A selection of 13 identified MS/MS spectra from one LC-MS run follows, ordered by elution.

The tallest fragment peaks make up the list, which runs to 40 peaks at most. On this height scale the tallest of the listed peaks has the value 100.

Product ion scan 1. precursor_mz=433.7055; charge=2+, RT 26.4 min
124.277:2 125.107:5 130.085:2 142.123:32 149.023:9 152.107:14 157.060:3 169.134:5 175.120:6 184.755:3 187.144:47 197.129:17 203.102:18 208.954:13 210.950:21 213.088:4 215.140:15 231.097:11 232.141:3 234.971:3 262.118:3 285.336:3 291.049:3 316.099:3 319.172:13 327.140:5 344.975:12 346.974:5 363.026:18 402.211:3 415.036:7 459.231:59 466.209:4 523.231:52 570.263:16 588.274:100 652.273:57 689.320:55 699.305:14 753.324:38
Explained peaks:
588.274 → y6-64
459.231 → y5-64
652.273 → y6
689.320 → y7-64
523.231 → y5
187.144 → a2
753.324 → y7
197.129 → b2-18
215.140 → b2
319.172 → y3
175.120 → y1
466.209 → y4
232.141 → y2
402.211 → y4-64
262.118 → y5^2
Proposed sequence: LTEGM(ox)SGR
Match confidence: very high
Formula: C33H59N11O14S | Observed mass: 865.396 Da

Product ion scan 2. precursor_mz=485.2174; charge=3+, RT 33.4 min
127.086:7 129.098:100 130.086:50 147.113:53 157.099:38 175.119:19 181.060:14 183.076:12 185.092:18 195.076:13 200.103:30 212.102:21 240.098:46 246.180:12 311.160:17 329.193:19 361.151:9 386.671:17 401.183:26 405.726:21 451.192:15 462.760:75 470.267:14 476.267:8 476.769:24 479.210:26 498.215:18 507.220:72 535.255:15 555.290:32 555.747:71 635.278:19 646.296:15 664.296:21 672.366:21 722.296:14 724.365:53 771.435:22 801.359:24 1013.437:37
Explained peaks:
507.220 → y8^2
555.747 → y9^2
147.113 → y1
130.086 → y1-17
240.098 → b2-17
157.099 → internal SP-28
1013.437 → y8
479.210 → precursor-18^3
401.183 → y6^2
801.359 → y6
664.296 → y5
635.278 → b6-18
185.092 → internal SP
498.215 → y8-18^2
386.671 → b7-18^2
451.192 → b8-18^2
535.255 → y4
246.180 → y2
Proposed sequence: QQSPPDHEEC(cam)VK
Match confidence: very high
Formula: C59H92N18O23S | From protein: Anoctamin-1 (ANO1, Q5XXA6) | Species: Homo sapiens | Observed mass: 1452.630 Da

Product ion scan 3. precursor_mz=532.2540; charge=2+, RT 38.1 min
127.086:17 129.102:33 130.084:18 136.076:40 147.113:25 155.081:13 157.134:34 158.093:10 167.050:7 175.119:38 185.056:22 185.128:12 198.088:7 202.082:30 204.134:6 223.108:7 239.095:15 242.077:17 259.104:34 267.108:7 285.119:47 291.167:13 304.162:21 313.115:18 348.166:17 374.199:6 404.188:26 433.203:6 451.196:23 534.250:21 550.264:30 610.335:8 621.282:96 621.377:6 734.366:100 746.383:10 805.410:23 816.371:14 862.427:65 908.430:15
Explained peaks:
734.366 → y6
621.282 → y5
862.427 → y8
175.119 → y1
157.134 → internal AL-28
259.104 → b3
202.082 → b2
805.410 → y7
185.056 → b2-17
304.162 → y2
534.250 → y4
313.115 → b4-17
242.077 → b3-17
185.128 → internal AL
158.093 → y1-17
433.203 → y3
Proposed sequence: SNGALSTEER
Match confidence: very high
Formula: C41H70N14O19 | From protein: ELKS/Rab6-interacting/CAST family member 1 (ERC1, Q8IUD2) | Species: Homo sapiens | Observed mass: 1062.493 Da

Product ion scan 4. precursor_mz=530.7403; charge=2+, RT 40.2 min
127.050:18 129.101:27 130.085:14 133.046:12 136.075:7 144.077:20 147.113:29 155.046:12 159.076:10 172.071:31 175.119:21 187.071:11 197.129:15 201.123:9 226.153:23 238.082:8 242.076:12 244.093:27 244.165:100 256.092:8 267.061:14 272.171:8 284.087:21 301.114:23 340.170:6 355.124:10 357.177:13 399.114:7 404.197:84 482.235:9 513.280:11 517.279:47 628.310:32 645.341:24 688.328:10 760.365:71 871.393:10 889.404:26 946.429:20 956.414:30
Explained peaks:
244.165 → y2
404.197 → y3
760.365 → y6
517.279 → y4
628.310 → y5-17
172.071 → b2
147.113 → y1
244.093 → internal DQ
129.101 → y1-18
889.404 → y7
645.341 → y5
226.153 → y2-18
301.114 → b3
284.087 → b3-17
144.077 → a2
946.429 → y8
130.085 → y1-17
357.177 → internal DQI
155.046 → b2-17
187.071 → internal GE
871.393 → y7-18
159.076 → internal GE-28
399.114 → b4-17
Proposed sequence: NGEDQIC(cam)PK
Match confidence: very high
Formula: C42H69N13O17S | From protein: TNF receptor-associated factor 1 (TRAF1, Q13077) | Species: Homo sapiens | Observed mass: 1059.466 Da

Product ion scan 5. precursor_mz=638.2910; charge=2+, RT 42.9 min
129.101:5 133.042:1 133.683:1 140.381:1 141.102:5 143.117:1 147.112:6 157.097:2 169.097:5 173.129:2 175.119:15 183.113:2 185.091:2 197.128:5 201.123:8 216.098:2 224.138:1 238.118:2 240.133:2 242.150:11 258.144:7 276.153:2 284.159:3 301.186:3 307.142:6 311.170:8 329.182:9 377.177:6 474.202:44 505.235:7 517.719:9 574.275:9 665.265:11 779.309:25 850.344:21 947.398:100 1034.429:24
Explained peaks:
947.398 → y8
474.202 → y8^2
779.309 → y6
1034.429 → y9
850.344 → y7
175.119 → y1
665.265 → y5
242.150 → b3
329.182 → b4
517.719 → y9^2
311.170 → b4-18
201.123 → internal LS
505.235 → y4
258.144 → internal GLS
377.177 → y3
141.102 → internal PA-28
169.097 → internal PA
301.186 → a4
185.091 → internal SP
240.133 → internal GLS-18
157.097 → internal SP-28
216.098 → internal QS
183.113 → internal LS-18
173.129 → internal LS-28
133.042 → immonium C(cam)
224.138 → b3-18
Proposed sequence: AGLSPANC(cam)QSDR
Match confidence: very high
Formula: C49H82N18O20S | From protein: Ribosome biogenesis protein BMS1 homolog (BMS1, Q14692) | Species: Homo sapiens | Observed mass: 1274.567 Da

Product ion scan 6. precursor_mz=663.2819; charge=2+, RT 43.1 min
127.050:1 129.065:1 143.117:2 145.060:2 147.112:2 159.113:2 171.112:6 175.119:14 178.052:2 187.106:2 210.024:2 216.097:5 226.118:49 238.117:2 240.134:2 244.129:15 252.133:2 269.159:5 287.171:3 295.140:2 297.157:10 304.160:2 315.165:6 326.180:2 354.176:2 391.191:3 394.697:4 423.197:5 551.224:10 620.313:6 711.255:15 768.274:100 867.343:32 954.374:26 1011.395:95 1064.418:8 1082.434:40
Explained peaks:
768.274 → y6
1011.395 → y9
226.118 → b3-18
1082.434 → y10
867.343 → y7
954.374 → y8
711.255 → y5
244.129 → b3
175.119 → y1
551.224 → y4
297.157 → b4-18
1064.418 → y10-18
315.165 → b4
171.112 → internal VA
216.097 → internal AGS
391.191 → y3
287.171 → a4
159.113 → internal SV-28
143.117 → internal VA-28
304.160 → y2
187.106 → internal SV
354.176 → b5-18
145.060 → b2
129.065 → internal AG
127.050 → b2-18
Proposed sequence: GSVAGSVGC(cam)C(cam)SER
Match confidence: very high
Formula: C49H84N18O21S2 | From protein: Desmocollin-2 (DSC2, Q02487) | Species: Homo sapiens | Observed mass: 1324.549 Da

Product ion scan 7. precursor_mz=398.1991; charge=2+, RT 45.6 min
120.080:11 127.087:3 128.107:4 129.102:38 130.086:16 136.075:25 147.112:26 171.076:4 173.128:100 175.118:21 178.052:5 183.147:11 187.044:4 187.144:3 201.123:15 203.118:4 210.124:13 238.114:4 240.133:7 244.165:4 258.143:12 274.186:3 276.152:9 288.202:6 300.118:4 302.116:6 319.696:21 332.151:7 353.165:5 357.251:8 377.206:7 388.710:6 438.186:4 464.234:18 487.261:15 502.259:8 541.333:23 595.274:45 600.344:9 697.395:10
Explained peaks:
173.128 → a2
595.274 → y5
129.102 → y1-18
147.112 → y1
464.234 → y4
130.086 → y1-17
201.123 → b2
258.143 → y2-18
276.152 → y2
377.206 → y3
Proposed sequence: SLMSTEK
Match confidence: very high
Formula: C32H58N8O13S | From protein: Solute carrier family 12 member 7 (SLC12A7, Q9Y666) | Species: Homo sapiens | Observed mass: 794.384 Da

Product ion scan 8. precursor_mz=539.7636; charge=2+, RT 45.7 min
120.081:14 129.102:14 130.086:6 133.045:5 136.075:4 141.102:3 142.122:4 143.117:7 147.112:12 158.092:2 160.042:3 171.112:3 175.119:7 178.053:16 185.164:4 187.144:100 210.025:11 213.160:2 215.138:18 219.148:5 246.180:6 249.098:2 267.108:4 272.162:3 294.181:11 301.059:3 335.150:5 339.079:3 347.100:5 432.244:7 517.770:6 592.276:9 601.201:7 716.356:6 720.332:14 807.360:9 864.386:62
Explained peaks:
187.144 → a2
864.386 → y9
215.138 → b2
720.332 → y7
129.102 → y1-18
147.112 → y1
807.360 → y8
592.276 → y5
143.117 → internal LG-28
432.244 → y4
130.086 → y1-17
246.180 → y2
347.100 → internal C(cam)GE
272.162 → b3
171.112 → internal LG
Proposed sequence: TLGSGAC(cam)GEVK
Match confidence: very high
Formula: C43H75N13O17S | From protein: Serine/threonine-protein kinase Chk2 (CHEK2, O96017) | Species: Homo sapiens | Observed mass: 1077.513 Da

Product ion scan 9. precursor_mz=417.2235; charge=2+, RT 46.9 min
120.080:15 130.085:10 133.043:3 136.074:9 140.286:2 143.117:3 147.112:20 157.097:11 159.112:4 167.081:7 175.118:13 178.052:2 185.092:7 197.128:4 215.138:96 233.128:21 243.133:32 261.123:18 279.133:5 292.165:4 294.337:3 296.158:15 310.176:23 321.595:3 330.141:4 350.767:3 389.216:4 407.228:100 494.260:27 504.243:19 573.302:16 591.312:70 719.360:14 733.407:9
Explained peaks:
407.228 → y3
215.138 → a2
591.312 → y5
243.133 → b2
494.260 → y4
310.176 → y2
233.128 → internal PY-28
147.112 → y1
261.123 → internal PY
573.302 → y5-18
296.158 → y5^2
157.097 → internal PS-28
130.085 → y1-17
136.074 → immonium Y
167.081 → internal PS-18
185.092 → internal PS
389.216 → y3-18
292.165 → y2-18
Proposed sequence: IEPSPYK
Match confidence: very high
Formula: C39H60N8O12 | From protein: Transmembrane 9 superfamily member 2 (TM9SF2, Q99805) | Species: Homo sapiens | Observed mass: 832.432 Da

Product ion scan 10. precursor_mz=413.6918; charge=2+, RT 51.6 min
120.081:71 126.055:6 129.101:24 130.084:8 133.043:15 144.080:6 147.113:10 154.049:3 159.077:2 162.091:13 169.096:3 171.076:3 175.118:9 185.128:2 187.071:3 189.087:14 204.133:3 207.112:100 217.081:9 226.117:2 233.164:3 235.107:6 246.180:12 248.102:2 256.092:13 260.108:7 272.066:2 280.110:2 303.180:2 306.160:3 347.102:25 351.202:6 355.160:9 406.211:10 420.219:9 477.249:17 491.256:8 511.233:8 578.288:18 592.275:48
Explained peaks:
207.112 → a2
120.081 → immonium F
592.275 → y5
347.102 → internal DAC(cam)
129.101 → y1-18
477.249 → y4
133.043 → immonium C(cam)
246.180 → y2
147.113 → y1
406.211 → y3
130.084 → y1-17
260.108 → internal C(cam)V
235.107 → b2
187.071 → internal DA
159.077 → internal DA-28
Proposed sequence: SFDAC(cam)VK
Match confidence: high
Formula: C35H55N9O12S | From protein: Solute carrier family 12 member 7 (SLC12A7, Q9Y666) | Species: Homo sapiens | Observed mass: 825.369 Da

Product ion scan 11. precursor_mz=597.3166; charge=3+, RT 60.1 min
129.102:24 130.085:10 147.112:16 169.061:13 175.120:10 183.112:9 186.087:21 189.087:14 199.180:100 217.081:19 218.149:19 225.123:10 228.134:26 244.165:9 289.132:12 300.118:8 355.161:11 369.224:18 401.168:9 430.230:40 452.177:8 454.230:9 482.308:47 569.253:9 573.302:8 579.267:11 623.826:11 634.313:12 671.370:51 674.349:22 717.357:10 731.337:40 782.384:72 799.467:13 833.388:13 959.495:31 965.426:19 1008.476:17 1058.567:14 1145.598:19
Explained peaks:
199.180 → a2
782.384 → y14^2
671.370 → y6
959.495 → y8
228.134 → internal QV
129.102 → y1-18
674.349 → y12^2
218.149 → y2
217.081 → internal SE
1145.598 → y10
147.112 → y1
189.087 → internal TS
1058.567 → y9
799.467 → y7
289.132 → internal C(cam)K
623.826 → y11^2
355.161 → internal PEQ
130.085 → y1-17
454.230 → internal PEQV
573.302 → y10^2
Proposed sequence: LISETTSVC(cam)KPEQVAK
Match confidence: very high
Formula: C76H132N20O27S | From protein: 3-ketodihydrosphingosine reductase (KDSR, Q06136) | Species: Homo sapiens | Observed mass: 1788.928 Da

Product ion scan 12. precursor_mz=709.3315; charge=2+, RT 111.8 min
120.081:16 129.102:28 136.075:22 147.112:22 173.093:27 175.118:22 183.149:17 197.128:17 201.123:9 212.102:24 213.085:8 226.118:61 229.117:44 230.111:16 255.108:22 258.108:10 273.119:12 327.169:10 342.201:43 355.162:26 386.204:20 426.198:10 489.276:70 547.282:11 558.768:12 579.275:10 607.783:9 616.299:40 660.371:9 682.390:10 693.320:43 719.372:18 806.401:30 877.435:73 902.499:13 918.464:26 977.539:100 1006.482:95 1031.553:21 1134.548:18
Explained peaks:
1006.482 → y8
877.435 → y7
693.320 → y5
616.299 → y10^2
806.401 → y6
355.162 → internal PQE
175.118 → y1
1134.548 → y9
558.768 → y9-18^2
579.275 → y4
426.198 → internal PQEA
607.783 → y10-17^2
Proposed sequence: ADPQEAINC(cam)LMR
Match confidence: very high
Formula: C57H96N18O20S2 | From protein: Alpha-soluble NSF attachment protein (NAPA, P54920) | Species: Homo sapiens | Observed mass: 1416.648 Da

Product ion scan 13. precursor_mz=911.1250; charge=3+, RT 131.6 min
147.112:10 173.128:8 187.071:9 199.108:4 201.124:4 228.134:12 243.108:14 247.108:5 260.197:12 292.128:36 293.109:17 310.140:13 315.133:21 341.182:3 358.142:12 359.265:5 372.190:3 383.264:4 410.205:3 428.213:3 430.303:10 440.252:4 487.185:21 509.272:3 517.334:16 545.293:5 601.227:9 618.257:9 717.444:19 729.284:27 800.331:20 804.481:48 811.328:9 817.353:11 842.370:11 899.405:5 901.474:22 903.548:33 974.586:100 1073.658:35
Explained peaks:
974.586 → y10
804.481 → y8
1073.658 → y11
903.548 → y9
729.284 → internal PEMENQ
901.474 → y17^2
487.185 → internal PEME
315.133 → b3
800.331 → b8-17
717.444 → y7
517.334 → y5
243.108 → internal NQ
228.134 → internal QV
260.197 → y2
358.142 → internal PEM
817.353 → b8
147.112 → y1
430.303 → y4
187.071 → b2
601.227 → internal PEMEN
173.128 → internal SL-28
359.265 → y3
201.124 → internal SL
372.190 → internal NSAV
Proposed sequence: GEQMNSAVLPEMENQVAVSSLSAVIK
Match confidence: very high
Formula: C115H195N31O41S2 | From protein: DNA mismatch repair protein Msh2 (MSH2, P43246) | Species: Homo sapiens | Observed mass: 2730.353 Da

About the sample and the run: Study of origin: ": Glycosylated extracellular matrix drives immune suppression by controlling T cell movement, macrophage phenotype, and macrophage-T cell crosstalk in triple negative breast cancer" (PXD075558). The sample originates from Homo sapiens. Protein cleavage by trypsin. Instrument of acquisition: Q Exactive.